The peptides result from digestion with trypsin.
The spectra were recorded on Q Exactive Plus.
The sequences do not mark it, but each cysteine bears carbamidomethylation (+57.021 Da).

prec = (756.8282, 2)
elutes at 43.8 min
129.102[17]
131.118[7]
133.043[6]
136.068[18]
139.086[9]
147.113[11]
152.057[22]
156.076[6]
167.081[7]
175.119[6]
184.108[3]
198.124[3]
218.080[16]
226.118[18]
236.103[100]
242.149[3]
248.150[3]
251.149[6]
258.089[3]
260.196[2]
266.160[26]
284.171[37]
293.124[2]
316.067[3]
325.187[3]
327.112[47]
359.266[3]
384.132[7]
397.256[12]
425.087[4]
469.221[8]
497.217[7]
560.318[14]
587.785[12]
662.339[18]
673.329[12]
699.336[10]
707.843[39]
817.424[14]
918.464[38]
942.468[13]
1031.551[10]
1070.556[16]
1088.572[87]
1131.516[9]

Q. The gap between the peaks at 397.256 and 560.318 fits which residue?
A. That is a gap of 163.062, so it matches tyrosine (Y) (residue mass 163.063).

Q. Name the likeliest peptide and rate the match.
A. S(+79.97)PCGLTEQYLHK
Assignment confidence: almost certain

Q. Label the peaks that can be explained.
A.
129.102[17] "y1-H2O"
131.118[7] "none"
133.043[6] "imm C(cam)"
136.068[18] "none"
139.086[9] "none"
147.113[11] "y1"
152.057[22] "none"
156.076[6] "none"
167.081[7] "b2-H3PO4"
175.119[6] "none"
184.108[3] "none"
198.124[3] "none"
218.080[16] "none"
226.118[18] "none"
236.103[100] "none"
242.149[3] "none"
248.150[3] "none"
251.149[6] "internal-LH"
258.089[3] "internal-PC"
260.196[2] "none"
266.160[26] "y2-H2O"
284.171[37] "y2"
293.124[2] "none"
316.067[3] "none"
325.187[3] "none"
327.112[47] "b3-H3PO4"
359.266[3] "none"
384.132[7] "b4-H3PO4"
397.256[12] "y3"
425.087[4] "b3"
469.221[8] "none"
497.217[7] "b5-H3PO4"
560.318[14] "y4"
587.785[12] "none"
662.339[18] "none"
673.329[12] "y11++"
699.336[10] "none"
707.843[39] "prec-H3PO4++"
817.424[14] "y6"
918.464[38] "y7"
942.468[13] "none"
1031.551[10] "y8"
1070.556[16] "y9-H2O"
1088.572[87] "y9"
1131.516[9] "b10-H3PO4"

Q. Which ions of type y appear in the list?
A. y1, y2, y3, y4, y6, y7, y8, y9 and y11.